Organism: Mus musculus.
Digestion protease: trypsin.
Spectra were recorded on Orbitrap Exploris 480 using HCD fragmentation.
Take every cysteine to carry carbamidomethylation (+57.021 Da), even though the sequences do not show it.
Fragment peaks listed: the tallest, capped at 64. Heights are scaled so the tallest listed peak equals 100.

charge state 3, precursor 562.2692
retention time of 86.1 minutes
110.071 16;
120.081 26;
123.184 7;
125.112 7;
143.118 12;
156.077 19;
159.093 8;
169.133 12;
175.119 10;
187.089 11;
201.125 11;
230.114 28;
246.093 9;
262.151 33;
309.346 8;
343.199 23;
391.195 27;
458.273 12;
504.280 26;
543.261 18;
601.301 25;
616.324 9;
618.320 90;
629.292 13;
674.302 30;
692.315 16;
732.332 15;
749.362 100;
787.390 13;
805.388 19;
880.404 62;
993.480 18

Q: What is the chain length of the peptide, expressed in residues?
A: 14 residues long.

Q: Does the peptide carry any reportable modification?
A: No, nothing to report.

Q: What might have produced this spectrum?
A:
- TQLMSMLMMNLESR (prob. 99%)

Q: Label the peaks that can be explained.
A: 175.119 (y1), 230.114 (b2), 246.093 (int. MN), 262.151 (y2), 343.199 (b3), 391.195 (y3), 504.280 (y4), 543.261 (b5-H2O), 601.301 (y5-NH3), 618.320 (y5), 674.302 (b6-H2O), 692.315 (b6), 732.332 (y6-NH3), 749.362 (y6), 787.390 (b7-H2O), 880.404 (y7), 993.480 (y8)

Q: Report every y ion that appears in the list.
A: y1, y2, y3, y4, y5, y6, y7 and y8.